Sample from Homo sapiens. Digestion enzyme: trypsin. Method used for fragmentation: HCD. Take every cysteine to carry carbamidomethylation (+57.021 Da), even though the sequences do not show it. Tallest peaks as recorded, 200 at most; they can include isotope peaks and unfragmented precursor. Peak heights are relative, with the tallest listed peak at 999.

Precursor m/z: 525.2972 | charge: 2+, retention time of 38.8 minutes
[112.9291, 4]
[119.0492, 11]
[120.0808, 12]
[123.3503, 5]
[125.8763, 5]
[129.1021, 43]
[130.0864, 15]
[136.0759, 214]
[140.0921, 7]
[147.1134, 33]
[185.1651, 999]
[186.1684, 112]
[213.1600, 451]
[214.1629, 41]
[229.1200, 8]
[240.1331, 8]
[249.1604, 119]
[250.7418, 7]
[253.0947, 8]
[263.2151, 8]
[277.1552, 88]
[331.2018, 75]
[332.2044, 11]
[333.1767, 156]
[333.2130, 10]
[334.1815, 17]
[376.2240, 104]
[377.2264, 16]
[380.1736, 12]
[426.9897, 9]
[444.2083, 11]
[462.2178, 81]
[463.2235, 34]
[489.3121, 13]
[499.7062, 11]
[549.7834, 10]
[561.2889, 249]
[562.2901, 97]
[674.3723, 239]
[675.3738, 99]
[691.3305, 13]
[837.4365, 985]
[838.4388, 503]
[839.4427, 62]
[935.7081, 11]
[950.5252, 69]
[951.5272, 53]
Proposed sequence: VLYLVQ[+0.9840]GEK (0.99)
Formula: C49H80N10O15 | Intensity explained: 95% | Backbone bonds with an ion: 7 of 8 | Protein match: Dynactin subunit 4 (DCTN4, Q9UJW0) | Taxon: Homo sapiens | Neutral mass: 1048.580 Da
Fragment ions: 129.10 [y1-H2O]; 130.09 [y1-NH3]; 136.08 [Imm-Y]; 147.11 [y1]; 185.17 [a2]; 186.17 [a2 iso1]; 213.16 [b2]; 214.16 [b2 iso1]; 229.12 [int VQ[+0.9840]]; 249.16 [int LY-CO]; 277.16 [int LY]; 333.18 [y3]; 334.18 [y3 iso1]; 376.22 [b3]; 377.23 [b3 iso1]; 444.21 [y4-H2O]; 462.22 [y4]; 463.22 [y4 iso1]; 489.31 [b4]; 561.29 [y5]; 562.29 [y5 iso1]; 674.37 [y6]; 675.37 [y6 iso1]; 837.44 [y7]; 838.44 [y7 iso1]; 839.44 [y7 iso2]; 950.53 [y8]; 951.53 [y8 iso1]